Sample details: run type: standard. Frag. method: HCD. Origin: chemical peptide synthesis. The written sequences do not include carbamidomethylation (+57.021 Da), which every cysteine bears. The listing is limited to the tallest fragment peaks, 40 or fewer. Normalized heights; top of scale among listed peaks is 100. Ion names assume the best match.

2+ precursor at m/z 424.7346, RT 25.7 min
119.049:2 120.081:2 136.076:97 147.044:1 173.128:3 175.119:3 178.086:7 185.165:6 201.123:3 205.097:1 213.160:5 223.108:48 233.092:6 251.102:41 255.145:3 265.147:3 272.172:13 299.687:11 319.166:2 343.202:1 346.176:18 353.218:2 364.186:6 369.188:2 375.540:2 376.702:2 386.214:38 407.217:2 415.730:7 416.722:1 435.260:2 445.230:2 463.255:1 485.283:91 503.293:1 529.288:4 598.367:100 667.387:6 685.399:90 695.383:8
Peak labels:
  598.367 y5
  136.076 Y immonium
  485.283 y4
  685.399 y6
  223.108 a2
  251.102 b2
  386.214 y3
  346.176 b3-18
  272.172 y2
  299.687 y5^2
  415.730 precursor-18^2
  233.092 b2-18
  364.186 b3
  667.387 y6-18
  185.165 internal IV-28
  213.160 internal IV
  175.119 y1
  173.128 internal SI-28
  255.145 y2-17
  201.123 internal SI
  435.260 a4
  369.188 y3-17
  343.202 y6^2
  463.255 b4
Top hit: YSIVNPR, 99%
Modified residues: none | Theoretical neutral mass: 847.4552 Da | Intensity explained: 94% | Backbone bonds with an ion: 6 of 6 | Precursor neutral mass: 847.455 Da